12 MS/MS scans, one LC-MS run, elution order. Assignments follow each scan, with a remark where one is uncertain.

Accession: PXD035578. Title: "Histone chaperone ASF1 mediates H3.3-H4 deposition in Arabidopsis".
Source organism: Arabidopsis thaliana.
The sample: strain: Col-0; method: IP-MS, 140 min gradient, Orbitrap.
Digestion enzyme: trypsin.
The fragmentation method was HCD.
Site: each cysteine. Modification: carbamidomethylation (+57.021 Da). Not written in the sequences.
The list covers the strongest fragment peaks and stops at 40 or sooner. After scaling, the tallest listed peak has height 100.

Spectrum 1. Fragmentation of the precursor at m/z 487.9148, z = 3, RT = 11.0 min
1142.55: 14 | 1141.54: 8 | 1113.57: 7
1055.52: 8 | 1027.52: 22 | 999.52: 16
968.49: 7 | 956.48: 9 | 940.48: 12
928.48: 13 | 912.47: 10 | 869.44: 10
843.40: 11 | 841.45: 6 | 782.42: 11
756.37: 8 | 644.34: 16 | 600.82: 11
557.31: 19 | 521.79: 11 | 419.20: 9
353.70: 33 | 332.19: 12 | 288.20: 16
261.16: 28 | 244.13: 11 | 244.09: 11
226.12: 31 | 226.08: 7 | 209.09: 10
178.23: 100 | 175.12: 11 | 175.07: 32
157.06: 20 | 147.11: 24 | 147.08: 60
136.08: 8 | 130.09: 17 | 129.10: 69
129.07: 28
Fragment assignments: 147.11 y1+ +K, 261.16 y2+ +N, 332.19 y3+ +A, 521.79 y9++, 557.31 y10++ +A, 600.82 y11++ +S, 644.34 y12++ +S, 175.07 b2+ +SS, 129.10 y1-H2O+, 130.09 y1-NH3+, 244.13 y2-NH3+, 157.06 b2-H2O+, 244.09 b3-H2O+, 147.08 a2+
Candidate: SSSSADRPQTLANK (very strong)
Theoretical neutral mass: 1460.7219 Da

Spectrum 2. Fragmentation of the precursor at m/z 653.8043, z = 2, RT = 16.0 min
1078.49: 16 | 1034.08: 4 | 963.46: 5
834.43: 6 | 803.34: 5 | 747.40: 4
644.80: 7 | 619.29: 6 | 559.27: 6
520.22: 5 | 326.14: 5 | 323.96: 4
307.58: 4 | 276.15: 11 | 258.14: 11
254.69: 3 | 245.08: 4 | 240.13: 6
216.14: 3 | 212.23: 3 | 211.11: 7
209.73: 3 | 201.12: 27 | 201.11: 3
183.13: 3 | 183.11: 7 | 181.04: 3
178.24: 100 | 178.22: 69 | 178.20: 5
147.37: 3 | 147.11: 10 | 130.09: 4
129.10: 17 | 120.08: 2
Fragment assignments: 147.11 y1+ +K, 276.15 y2+ +E, 520.22 y4+ +ED, 619.29 y5+ +V, 963.46 y8+ +ESK, 1078.49 y9+ +D, 129.10 y1-H2O+, 130.09 y1-NH3+, 258.14 y2-H2O+, 211.11 b2-H2O+, 326.14 b3-H2O+, 201.12 a2+, 644.80 precursor-H2O++
Candidate: EVDESKVEDEK (very strong)
Theoretical neutral mass: 1305.5936 Da

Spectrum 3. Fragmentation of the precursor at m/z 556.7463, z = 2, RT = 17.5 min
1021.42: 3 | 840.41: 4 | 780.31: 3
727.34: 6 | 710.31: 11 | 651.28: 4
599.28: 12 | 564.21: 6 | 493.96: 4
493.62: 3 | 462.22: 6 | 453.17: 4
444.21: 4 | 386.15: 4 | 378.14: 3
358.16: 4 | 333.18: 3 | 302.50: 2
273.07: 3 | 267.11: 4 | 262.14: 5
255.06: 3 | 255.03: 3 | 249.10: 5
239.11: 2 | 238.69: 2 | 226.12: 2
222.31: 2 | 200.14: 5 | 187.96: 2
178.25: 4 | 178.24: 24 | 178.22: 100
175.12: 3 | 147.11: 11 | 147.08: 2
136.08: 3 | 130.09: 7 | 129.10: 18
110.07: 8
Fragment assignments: 147.11 y1+ +K, 262.14 y2+ +D, 333.18 y3+ +A, 462.22 y4+ +E, 599.28 y5+ +H, 727.34 y6+ +Q, 840.41 y7+ +I, 273.07 b2+ +(fo)-ED, 386.15 b3+ +I, 651.28 b5+ +QH, 780.31 b6+ +E, 129.10 y1-H2O+, 130.09 y1-NH3+, 444.21 y4-H2O+, 710.31 y6-NH3+, 255.06 b2-H2O+, 358.16 a3+, 453.17 HEAD internal, 110.07 imm H
Candidate: (fo)-EDIQHEADK (strong)
Theoretical neutral mass: 1111.4782 Da

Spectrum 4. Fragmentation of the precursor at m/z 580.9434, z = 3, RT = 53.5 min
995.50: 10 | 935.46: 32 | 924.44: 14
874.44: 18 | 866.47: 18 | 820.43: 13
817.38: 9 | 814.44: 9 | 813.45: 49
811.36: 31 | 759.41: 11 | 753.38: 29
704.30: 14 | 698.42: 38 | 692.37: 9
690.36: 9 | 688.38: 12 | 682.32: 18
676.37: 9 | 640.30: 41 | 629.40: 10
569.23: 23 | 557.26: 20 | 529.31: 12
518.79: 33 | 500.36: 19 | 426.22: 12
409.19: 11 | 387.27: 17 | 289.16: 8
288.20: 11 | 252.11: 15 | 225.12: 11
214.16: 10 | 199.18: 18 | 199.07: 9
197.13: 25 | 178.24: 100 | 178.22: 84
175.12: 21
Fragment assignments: 175.12 y1+ +R, 289.16 y2+ +N, 426.22 y3+ +H, 557.26 y4+ +M, 704.30 y5+ +M(ox), 817.38 y6+ +L, 409.19 y6++, 252.11 b2+ +HN, 569.23 b5+ +TSE, 682.32 b6+ +L, 811.36 b7+ +E, 924.44 b8+ +L, 640.30 y5-CH4SO+, 753.38 y6-CH4SO+, 866.47 y7-CH4SO+, 995.50 y8-CH4SO+
Candidate: HNTSELELLM(ox)MHNR (strong)
Theoretical neutral mass: 1739.8083 Da

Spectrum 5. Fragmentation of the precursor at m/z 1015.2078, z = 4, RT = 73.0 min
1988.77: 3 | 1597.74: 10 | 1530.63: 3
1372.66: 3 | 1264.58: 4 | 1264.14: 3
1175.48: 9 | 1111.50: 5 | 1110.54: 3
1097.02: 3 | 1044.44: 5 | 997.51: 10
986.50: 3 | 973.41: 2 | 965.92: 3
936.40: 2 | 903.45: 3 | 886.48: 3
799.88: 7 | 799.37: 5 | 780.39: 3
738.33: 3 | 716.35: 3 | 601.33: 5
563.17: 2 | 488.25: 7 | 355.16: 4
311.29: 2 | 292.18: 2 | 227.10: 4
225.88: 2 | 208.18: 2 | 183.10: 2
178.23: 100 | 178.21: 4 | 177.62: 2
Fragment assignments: 488.25 y4+, 601.33 y5+ +L, 716.35 y6+ +D, 1110.54 y10+, 1597.74 y15+, 799.37 y15++, 973.41 b10+, 1044.44 b11+ +A, 1175.48 b12+ +M, 355.16 PEQ internal, 799.88 y15++ 13C
Candidate: DM(ox)STGHGVATAMPEQPTNIATTCAPESSSGSLHDLPSER isolated at M+2 (weak)

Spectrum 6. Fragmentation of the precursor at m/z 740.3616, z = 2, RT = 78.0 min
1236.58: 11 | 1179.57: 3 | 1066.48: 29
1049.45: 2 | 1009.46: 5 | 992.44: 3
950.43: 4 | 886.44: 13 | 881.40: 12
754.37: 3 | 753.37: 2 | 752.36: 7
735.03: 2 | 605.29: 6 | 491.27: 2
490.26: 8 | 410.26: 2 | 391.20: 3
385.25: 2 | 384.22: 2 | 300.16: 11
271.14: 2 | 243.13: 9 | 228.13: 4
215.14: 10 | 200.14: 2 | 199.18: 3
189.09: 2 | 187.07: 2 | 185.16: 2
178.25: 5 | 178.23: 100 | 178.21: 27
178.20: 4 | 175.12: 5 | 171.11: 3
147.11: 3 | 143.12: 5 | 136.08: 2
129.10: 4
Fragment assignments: 175.12 y1+ +R, 391.20 y3+ +SE, 490.26 y4+ +V, 605.29 y5+ +D, 752.36 y6+ +F, 881.40 y7+ +E, 1009.46 y8+ +Q, 1066.48 y9+ +G, 1179.57 y10+ +L, 1236.58 y11+ +G, 243.13 b2+ +LE, 300.16 b3+ +G, 992.44 y8-NH3+, 1049.45 y9-NH3+, 215.14 a2+, 228.13 GLG internal
Candidate: LEGLGQEFDVSER isolated at M+1 (very strong)
Theoretical neutral mass: 1477.7049 Da

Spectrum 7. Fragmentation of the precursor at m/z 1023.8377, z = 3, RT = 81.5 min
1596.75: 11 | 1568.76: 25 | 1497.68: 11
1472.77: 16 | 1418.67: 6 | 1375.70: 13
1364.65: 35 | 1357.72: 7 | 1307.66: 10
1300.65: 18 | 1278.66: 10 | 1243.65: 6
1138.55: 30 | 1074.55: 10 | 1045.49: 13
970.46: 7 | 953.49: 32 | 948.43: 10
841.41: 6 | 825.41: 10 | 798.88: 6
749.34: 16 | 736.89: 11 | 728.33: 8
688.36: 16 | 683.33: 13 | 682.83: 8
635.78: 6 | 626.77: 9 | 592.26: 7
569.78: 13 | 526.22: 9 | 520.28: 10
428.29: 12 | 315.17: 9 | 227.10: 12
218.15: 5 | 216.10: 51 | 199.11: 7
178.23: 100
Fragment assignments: 218.15 y2+ +AK, 428.29 y4+ +PI, 953.49 y9+, 1278.66 y12+ +PVE, 1375.70 y13+ +P, 688.36 y13++, 1472.77 y14+ +P, 736.89 y14++, 825.41 b7+, 592.26 b10++ +QDD, 635.78 b11++ +S, 1497.68 b13+ +LN, 749.34 b13++, 1596.75 b14+ +V, 798.88 b14++, 1357.72 y13-H2O+, 626.77 b11-H2O++, 683.33 b12-H2O++, 1568.76 a14+, 315.17 SLN internal, 520.28 PPPVE internal, 526.22 PPTDD internal
Candidate: ARTDHMIQDDSLNVPPPVEPPTDDPIAK isolated at M+1 (strong)
Theoretical neutral mass: 3067.4921 Da

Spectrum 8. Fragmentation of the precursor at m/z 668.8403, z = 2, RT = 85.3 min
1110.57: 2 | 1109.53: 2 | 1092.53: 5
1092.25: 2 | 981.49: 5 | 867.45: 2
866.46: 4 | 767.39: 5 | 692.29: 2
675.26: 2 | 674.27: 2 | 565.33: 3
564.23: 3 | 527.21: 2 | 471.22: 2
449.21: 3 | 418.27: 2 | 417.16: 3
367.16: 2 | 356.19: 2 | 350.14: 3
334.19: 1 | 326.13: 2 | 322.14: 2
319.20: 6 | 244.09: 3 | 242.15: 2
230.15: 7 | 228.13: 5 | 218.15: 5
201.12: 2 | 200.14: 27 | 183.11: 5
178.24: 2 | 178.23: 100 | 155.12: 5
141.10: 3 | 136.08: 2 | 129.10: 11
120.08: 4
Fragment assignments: 218.15 y2+ +KA, 319.20 y3+ +T, 418.27 y4+ +V, 565.33 y5+ +F, 767.39 y7+ +SD, 866.46 y8+ +V, 981.49 y9+ +D, 228.13 b2+ +NL, 356.19 b3+ +Q, 471.22 b4+ +D, 201.12 y2-NH3+, 1092.53 y10-NH3+, 200.14 a2+, 350.14 SDF internal, 417.16 DVSD internal, 449.21 VSDF internal, 120.08 imm F
Candidate: NLQDVSDFVTKA (very strong)
Theoretical neutral mass: 1335.6670 Da

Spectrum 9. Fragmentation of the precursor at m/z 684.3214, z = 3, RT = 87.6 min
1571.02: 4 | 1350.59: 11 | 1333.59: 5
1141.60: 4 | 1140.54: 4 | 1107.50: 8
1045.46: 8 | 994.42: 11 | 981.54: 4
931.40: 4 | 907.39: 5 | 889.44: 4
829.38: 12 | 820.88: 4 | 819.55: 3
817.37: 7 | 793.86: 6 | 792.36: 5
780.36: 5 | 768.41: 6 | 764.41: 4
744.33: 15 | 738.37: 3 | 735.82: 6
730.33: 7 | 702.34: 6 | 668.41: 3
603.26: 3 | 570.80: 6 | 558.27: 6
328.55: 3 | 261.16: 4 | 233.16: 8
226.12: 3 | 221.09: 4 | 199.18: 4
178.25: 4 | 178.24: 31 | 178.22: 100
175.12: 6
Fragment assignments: 603.26 b5+, 702.34 b6+ +V, 817.37 b7+ +D, 931.40 b8+ +N, 1045.46 b9+ +N, 1350.59 b12+ +FSA, 744.33 b13++ +H, 793.86 b14++ +V, 829.38 b15++ +A, 1333.59 b12-NH3+, 735.82 b13-NH3++, 820.88 b15-NH3++
Candidate: ERTDTVDNNFSAHVAFLD (very strong)
Theoretical neutral mass: 2049.9392 Da

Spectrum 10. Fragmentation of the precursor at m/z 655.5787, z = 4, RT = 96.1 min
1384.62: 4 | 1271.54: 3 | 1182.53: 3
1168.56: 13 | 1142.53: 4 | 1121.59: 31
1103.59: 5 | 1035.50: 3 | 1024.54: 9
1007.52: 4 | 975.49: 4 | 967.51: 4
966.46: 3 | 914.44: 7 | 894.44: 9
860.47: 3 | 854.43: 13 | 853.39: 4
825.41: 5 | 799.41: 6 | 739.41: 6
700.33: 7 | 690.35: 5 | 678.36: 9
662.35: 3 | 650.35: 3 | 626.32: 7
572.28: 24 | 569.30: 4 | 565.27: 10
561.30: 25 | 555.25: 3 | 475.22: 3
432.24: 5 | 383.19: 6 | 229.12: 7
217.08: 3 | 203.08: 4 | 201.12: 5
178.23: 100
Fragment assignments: 432.24 y4+, 569.30 y5+ +H, 626.32 y6+ +G, 739.41 y7+ +L, 854.43 y8+ +D, 967.51 y9+ +I, 1024.54 y10+ +G, 1121.59 y11+ +P, 561.30 y11++, 229.12 b2+ +ID, 966.46 b9+, 1182.53 b11+ +SE, 1384.62 b13+ +MA, 1007.52 y10-NH3+, 1103.59 y11-H2O+, 475.22 b9-NH3++, 1035.50 b10-H2O+, 201.12 a2+, 383.19 PGID internal
Candidate: IDLSHTGNQSEMALPGIDLGHGLDK isolated at M+1 (very strong)
Theoretical neutral mass: 2617.2806 Da

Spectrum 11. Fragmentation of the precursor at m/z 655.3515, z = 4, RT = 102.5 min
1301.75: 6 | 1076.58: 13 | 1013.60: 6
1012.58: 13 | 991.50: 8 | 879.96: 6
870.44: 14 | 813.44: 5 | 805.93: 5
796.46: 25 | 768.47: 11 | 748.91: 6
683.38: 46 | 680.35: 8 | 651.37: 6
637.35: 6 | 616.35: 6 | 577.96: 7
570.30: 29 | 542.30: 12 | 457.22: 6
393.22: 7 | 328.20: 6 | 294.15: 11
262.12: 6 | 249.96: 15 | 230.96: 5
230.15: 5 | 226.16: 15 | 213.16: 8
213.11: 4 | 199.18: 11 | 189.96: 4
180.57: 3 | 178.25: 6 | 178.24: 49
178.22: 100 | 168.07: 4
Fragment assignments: 294.15 y2+ +M(ox)K, 393.22 y3+ +V, 680.35 y5+ +WT, 1076.58 y9+, 1301.75 y11+ +PK, 651.37 y11++, 457.22 b5+, 570.30 b6+ +I, 683.38 b7+ +L, 796.46 b8+ +L, 230.15 y2-CH4SO+, 616.35 y5-CH4SO+, 1012.58 y9-CH4SO+, 542.30 a6+, 768.47 a8+
Candidate: GRDGAILLFNGSDPKPVSIWTVM(ox)K isolated at M+1 (strong)
Theoretical neutral mass: 2616.3734 Da

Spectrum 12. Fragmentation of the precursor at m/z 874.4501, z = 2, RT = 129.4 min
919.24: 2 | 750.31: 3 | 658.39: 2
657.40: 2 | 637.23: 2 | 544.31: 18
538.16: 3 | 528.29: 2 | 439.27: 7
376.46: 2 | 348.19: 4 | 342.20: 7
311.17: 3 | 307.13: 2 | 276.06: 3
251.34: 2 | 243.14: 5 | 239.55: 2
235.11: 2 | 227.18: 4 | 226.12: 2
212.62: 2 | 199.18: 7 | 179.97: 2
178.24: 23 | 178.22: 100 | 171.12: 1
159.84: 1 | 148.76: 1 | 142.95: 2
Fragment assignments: 348.19 y3+ +NKS, 544.31 y5+ +PV, 657.40 y6+ +I, 227.18 b2+ +LI, 342.20 b3+ +D, 199.18 a2+
Candidate: LIDFCDVLDIPVNKS (strong)
Theoretical neutral mass: 1746.8862 Da